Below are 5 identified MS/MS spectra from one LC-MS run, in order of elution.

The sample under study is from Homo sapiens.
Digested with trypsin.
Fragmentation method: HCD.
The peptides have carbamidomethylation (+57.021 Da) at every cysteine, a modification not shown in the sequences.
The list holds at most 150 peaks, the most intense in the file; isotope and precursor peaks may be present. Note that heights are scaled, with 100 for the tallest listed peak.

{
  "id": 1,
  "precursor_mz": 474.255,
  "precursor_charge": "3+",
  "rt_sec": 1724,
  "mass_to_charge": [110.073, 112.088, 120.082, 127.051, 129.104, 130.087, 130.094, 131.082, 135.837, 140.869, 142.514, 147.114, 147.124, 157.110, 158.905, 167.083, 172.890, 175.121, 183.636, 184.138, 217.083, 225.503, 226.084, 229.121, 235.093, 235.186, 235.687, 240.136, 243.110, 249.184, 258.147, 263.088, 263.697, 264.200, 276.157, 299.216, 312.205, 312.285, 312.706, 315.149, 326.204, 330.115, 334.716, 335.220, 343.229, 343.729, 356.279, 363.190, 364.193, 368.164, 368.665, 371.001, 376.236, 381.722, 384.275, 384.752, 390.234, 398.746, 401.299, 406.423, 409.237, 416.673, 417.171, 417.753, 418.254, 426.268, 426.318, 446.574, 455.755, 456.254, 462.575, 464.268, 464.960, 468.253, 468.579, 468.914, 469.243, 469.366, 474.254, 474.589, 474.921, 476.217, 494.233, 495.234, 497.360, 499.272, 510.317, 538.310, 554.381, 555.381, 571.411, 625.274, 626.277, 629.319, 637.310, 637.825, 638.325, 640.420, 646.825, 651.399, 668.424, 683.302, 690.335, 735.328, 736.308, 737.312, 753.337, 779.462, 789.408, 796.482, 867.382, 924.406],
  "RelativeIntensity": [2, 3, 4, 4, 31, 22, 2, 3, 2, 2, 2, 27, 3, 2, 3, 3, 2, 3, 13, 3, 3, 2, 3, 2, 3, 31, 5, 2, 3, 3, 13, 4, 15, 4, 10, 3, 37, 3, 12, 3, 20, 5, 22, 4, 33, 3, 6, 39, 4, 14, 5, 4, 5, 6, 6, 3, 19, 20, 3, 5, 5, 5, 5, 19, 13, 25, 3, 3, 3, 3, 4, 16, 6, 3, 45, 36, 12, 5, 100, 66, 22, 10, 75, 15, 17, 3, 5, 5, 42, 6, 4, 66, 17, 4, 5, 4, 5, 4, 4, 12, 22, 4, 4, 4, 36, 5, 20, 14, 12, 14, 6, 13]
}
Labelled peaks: immonium R-NH3 112.088, y1-H2O 129.104, y1-NH3 130.087, y1 147.114, b3-H2O^2 183.636, b3-H2O^2 13C 184.138, internal-SE 217.083, internal-NQ 243.110, b4^2 249.184, y2-H2O 258.147, internal-MM 263.088, y2 276.157, b6-NH3^2 326.204, b6^2 334.716, b6^2 13C 335.220, a3 356.279, y3 363.190, y3 13C 364.193, y6-H2O^2 368.164, y6-H2O^2 13C 368.665, b3 384.275, b7-NH3^2 390.234, b7^2 398.746, b8-NH3^2 455.755, b8-NH3^2 13C 456.254, b8^2 464.268, p-H2O^3 468.253, p-NH3^3 468.579, p-NH3^3 13C 468.914, a4 469.366, p^3 474.254, p^3 13C 474.589, p^3 13C2 474.921, y4-H2O 476.217, y4 494.233, y4 13C 495.234, b4 497.360, b5 554.381, b5 13C 555.381, y5 625.274, y5 13C 626.277, b11-NH3^2 629.319, b11^2 637.825, b11^2 13C 638.325, b6-NH3 651.399, b6 668.424, y6-H2O 735.328, y6-NH3 736.308, y6-NH3 13C 737.312, y6 753.337, b7-NH3 779.462, b7 796.482, y7 867.382, y8 924.406
Peptide: RKVLGNQMMSEK
Confidence: 0.99
Lower-ranked matches: nothing close
Calculated monoisotopic mass: 1419.7326 Da
Order not shown by the fragments: R1-V3

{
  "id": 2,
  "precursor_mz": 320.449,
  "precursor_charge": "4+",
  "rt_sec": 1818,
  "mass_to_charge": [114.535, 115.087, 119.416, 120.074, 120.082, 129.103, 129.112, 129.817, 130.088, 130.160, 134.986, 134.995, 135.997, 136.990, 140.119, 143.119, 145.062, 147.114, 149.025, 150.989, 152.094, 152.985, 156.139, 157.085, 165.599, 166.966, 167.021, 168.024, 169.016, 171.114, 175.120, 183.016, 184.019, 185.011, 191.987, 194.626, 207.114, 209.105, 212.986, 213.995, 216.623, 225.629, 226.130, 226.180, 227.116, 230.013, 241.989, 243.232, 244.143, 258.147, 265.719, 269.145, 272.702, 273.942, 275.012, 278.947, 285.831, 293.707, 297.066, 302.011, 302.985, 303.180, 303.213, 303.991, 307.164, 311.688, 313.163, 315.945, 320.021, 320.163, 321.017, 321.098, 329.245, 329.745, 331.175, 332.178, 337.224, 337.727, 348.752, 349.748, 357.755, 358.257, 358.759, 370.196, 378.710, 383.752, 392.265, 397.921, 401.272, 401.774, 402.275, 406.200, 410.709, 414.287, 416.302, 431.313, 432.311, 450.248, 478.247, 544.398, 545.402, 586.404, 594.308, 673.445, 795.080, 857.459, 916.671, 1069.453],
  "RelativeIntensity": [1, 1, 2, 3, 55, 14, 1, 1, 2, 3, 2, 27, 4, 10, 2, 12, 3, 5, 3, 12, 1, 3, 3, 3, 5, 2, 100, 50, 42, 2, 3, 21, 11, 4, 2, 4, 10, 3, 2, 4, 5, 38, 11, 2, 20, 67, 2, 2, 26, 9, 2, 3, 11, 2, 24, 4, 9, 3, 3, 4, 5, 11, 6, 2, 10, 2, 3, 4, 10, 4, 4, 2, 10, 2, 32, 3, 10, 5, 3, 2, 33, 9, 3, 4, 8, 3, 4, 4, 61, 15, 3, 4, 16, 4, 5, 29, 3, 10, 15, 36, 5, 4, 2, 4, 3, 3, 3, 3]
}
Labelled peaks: immonium F 120.082, y1-H2O 129.103, y1-NH3 130.088, y1 147.114, b3-H2O^2 157.085, b2-NH3 227.116, b2 244.143, internal-SGL 258.147, y4^2 272.702, a3 303.180, y2 303.213, b3-H2O 313.163, p-H2O^4 315.945, y5^2 329.245, y5^2 13C 329.745, b3 331.175, b3 13C 332.178, y6^2 357.755, y6^2 13C 358.257, y6^2 13C2 358.759, y7-H2O^2 392.265, y10^3 397.921, y7^2 401.272, y7^2 13C 401.774, y7^2 13C2 402.275, y3-NH3 414.287, y3 431.313, a4 450.248, b4 478.247, y4 544.398, y4 13C 545.402
Peptide: SRSFSGLIKRK
Confidence: 0.99
Lower-ranked matches: nothing close
Calculated monoisotopic mass: 1277.7568 Da
Order not shown by the fragments: none

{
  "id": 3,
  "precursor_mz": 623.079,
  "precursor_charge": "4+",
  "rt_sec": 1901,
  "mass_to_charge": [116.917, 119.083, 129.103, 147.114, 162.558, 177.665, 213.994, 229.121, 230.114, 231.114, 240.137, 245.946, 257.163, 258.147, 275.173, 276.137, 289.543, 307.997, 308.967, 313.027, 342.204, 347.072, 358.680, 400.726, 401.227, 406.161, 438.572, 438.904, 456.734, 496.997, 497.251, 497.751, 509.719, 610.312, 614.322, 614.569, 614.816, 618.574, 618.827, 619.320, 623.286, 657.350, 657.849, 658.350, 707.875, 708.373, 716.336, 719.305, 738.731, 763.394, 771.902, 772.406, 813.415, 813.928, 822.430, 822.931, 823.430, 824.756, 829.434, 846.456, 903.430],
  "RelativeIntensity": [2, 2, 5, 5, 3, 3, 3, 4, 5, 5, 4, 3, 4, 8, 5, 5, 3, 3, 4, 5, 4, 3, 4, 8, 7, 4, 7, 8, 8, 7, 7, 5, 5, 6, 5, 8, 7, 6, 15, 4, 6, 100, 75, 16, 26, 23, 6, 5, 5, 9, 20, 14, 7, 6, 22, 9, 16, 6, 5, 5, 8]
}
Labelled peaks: y1-H2O 129.103, y1 147.114, internal-TQ 230.114, y2-H2O 257.163, y2-NH3 258.147, y2 275.173, b2 276.137, b6-NH3^2 358.680, y12^3 438.572, y12^3 13C 438.904, p-H2O^4 618.574, p-NH3^4 618.827, y12^2 657.350, y12^2 13C 657.849, y12^2 13C2 658.350, y13^2 707.875, y13^2 13C 708.373, b6-NH3 716.336, y20^3 738.731, y14-NH3^2 763.394, y14^2 771.902, y14^2 13C 772.406, y15-H2O^2 813.415, y15-NH3^2 813.928, y15^2 822.430, y15^2 13C 822.931, y15^2 13C2 823.430, b7-NH3 829.434, b7 846.456
Peptide: QFNKQSLTQTPGREPSTSQVQK
Confidence: 0.90
Lower-ranked matches: nothing close
Calculated monoisotopic mass: 2488.2670 Da
Order not shown by the fragments: Q1-F2, N3-L7, P11-V20

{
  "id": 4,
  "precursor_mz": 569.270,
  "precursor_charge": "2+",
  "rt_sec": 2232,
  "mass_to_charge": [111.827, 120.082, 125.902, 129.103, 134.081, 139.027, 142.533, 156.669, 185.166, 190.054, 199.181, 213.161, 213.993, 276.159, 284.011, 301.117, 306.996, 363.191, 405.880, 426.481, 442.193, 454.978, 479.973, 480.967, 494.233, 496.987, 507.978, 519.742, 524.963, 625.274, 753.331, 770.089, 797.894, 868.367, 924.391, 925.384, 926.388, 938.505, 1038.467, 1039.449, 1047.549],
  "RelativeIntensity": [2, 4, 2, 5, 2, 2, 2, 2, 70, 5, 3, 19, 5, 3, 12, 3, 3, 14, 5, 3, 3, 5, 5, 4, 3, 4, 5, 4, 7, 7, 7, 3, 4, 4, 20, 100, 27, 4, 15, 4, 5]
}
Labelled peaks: y1-H2O 129.103, a2 185.166, b2 213.161, y2 276.159, internal-GN(+0.98)Q 301.117, y3 363.191, y4 494.233, y9^2 519.742, y5 625.274, y6 753.331, y7 868.367, y8 925.384, y8 13C 926.388, y9 1038.467
Peptide: VLGN(+0.98)QMMSEK
Confidence: 0.95
Lower-ranked matches: nothing close
Calculated monoisotopic mass: 1136.5206 Da
Order not shown by the fragments: E9-K10

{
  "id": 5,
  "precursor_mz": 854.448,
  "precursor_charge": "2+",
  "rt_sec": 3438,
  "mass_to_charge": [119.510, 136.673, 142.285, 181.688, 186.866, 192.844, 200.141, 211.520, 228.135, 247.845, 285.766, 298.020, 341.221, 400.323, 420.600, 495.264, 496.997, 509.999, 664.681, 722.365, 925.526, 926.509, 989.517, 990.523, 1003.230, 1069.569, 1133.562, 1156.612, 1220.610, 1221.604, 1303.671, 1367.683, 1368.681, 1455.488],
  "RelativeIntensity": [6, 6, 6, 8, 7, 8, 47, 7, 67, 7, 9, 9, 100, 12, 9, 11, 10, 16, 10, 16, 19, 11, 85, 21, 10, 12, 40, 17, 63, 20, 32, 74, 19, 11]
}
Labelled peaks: a2 200.141, b2 228.135, b3 341.221, y9^2 495.264, y6 722.365, y9 989.517, y9 13C 990.523, b11-H2O 1069.569, y11 1133.562, y12-CH4SO 1156.612, y12 1220.610, y12 13C 1221.604, y13-CH4SO 1303.671, y13 1367.683, y13 13C 1368.681
Peptide: NLLFSGSPAVTM(+15.99)TPTR
Confidence: 0.90
Lower-ranked matches: nothing close
Calculated monoisotopic mass: 1706.8662 Da
Order not shown by the fragments: N1-L2, G6-S7, P8-V10, T11-R16